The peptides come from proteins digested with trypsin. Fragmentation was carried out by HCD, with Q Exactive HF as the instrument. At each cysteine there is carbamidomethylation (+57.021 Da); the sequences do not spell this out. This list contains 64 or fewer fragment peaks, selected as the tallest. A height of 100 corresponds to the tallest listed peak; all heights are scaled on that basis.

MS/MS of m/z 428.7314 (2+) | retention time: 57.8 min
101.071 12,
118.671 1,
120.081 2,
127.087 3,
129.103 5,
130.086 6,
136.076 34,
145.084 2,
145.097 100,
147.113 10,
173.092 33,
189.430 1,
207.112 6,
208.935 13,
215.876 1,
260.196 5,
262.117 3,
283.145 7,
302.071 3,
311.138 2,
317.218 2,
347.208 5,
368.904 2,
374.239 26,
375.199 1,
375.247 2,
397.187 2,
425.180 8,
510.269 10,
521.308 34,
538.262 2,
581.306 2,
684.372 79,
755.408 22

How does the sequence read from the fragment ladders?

Precursor (2+) at m/z 428.7314: neutral mass 855.448 Da.

y series, read from the C-terminus, starting from water plus a proton (19.018):
y1 147.113: +128.095 = K
y2 260.196: +113.083 = L/I
y3 317.218: +57.022 = G
y4 374.239: +57.021 = G
y5 521.308: +147.069 = F
y6 684.372: +163.064 = Y
y7 755.408: +71.036 = A
Intact peptide (MH+) less the final y ion: 101.05 = T

The matched peptide is TAYFGGIK, calculated mass 855.449 Da. Note that the steps do not separate L from I.

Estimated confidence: secure, 99%
What each peak is: 147.11: y1, 260.20: y2, 317.22: y3, 374.24: y4, 521.31: y5, 684.37: y6, 755.41: y7, 173.09: b2, 129.10: y1-H2O, 130.09: y1-NH3, 145.10: a2, 262.12: internal FGG, 283.15: internal YF-CO, 311.14: internal YF, 425.18: internal YFGG, 120.08: immonium F, 136.08: immonium Y